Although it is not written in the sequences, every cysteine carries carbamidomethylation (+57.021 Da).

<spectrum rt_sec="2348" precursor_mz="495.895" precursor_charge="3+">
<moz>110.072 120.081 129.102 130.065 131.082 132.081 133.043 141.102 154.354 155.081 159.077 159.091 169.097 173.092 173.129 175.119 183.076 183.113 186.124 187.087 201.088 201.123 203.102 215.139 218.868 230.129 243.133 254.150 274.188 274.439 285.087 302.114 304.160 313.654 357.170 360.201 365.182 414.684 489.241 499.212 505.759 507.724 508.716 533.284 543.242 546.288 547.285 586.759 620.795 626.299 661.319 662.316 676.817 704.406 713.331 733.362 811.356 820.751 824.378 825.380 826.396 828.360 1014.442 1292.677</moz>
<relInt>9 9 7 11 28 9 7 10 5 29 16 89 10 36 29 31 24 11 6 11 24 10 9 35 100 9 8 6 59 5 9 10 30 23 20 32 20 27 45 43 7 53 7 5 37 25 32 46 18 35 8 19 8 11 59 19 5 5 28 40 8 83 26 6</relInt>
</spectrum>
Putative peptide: EALSAWDSHEQGR
Match confidence: 99%
Lower-ranked matches: -
Modifications: none
Monoisotopic mass: 1484.6644 Da
Intensity explained: 56%
Bond coverage: 10 of 12
Precursor neutral mass: 1484.663 Da
Stretches of unproven order: E1-A2, Q11-G12
Marked peaks: imm. H (110.072); int SA-CO (131.082); int SA (159.077); imm. W (159.091); a(2) (173.092); int LS-CO (173.129); y(1) (175.119); b(2)-H2O (183.076); int LS-H2O (183.113); b(2) (201.088); int LS (201.123); int WD (302.114); y(5)++ (313.654); y(6)++ (357.170); y(3) (360.201); y(7)++ (414.684); y(4) (489.241); y(8)-NH3++ (499.212); y(8)++ (507.724); y(9)++ (543.242); y(10)++ (586.759); y(5) (626.299); y(6) (713.331); y(7) (828.360); y(8) (1014.442)

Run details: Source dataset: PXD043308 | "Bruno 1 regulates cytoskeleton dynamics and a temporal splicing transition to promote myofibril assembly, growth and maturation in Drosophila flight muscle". The biological source of the sample is Drosophila melanogaster. Conditions of this sample: material: flight muscle. Proteins were proteolysed with trypsin. Recorded with HCD fragmentation (instrument: Q Exactive HF).